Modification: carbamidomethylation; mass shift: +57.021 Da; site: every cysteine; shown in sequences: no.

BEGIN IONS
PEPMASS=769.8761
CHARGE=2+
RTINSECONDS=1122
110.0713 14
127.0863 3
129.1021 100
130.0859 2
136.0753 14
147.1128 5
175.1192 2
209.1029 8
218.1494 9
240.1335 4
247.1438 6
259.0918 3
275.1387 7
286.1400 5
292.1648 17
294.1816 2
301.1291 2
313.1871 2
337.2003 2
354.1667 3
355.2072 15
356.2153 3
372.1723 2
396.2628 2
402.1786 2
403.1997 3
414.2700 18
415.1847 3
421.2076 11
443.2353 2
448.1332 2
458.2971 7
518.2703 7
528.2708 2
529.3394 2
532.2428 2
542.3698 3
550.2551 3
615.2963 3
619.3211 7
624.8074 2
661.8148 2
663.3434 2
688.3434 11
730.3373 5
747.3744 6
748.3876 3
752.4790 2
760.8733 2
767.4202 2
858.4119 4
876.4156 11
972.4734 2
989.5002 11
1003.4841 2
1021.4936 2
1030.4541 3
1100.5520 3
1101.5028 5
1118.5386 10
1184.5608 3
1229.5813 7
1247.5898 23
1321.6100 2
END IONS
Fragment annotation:
y1 +K 147.1128
y2 +A 218.1494
y3 +H 355.2072
y4 +Y 518.2703
y5 +T 619.3211
y6 +Q 747.3744
y7 +E 876.4156
y8 +L 989.5002
y9 +E 1118.5386
y10 +E 1247.5898
y11++ +K 688.3434
b2 +YK 292.1648
b3 +E 421.2076
b4 +E 550.2551
b5 +L 663.3434
b8 +EQT 1021.4936
b9 +Y 1184.5608
b10 +H 1321.6100
y1-H2O 129.1021
y1-NH3 130.0859
y3-H2O 337.2003
y6-NH3 730.3373
y7-H2O 858.4119
y8-NH3 972.4734
y9-H2O 1100.5520
y9-NH3 1101.5028
y10-H2O 1229.5813
y10-H2O++ 615.2963
b2-NH3 275.1387
b3-H2O 403.1997
b4-H2O 532.2428
b8-H2O 1003.4841
precursor-H2O++ 760.8733
internal HA 209.1029
internal EE 259.0918
internal YH 301.1291
internal TYH 402.1786
immonium H 110.0713
immonium Y 136.0753
Best hit: YKEELEQTYHAK
Probability: 99%
Other contenders: none
Calculated mass: 1537.7413 Da
Mass error: -2.4 ppm
Matched intensity: 80%
Bonds covered: 11 of 11
Source protein: Lamin-B1 (LMNB1, P20700)
Measured neutral mass: 1537.738 Da
Order not shown by the fragments: none

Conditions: The sample under study is from Homo sapiens. Conditions of this sample: run type: fraction series; strain: MHCC97H; material: cells; health: hepatocellular carcinoma; method: Q Exactive, data-dependent LC-MS/MS. These are HCD spectra.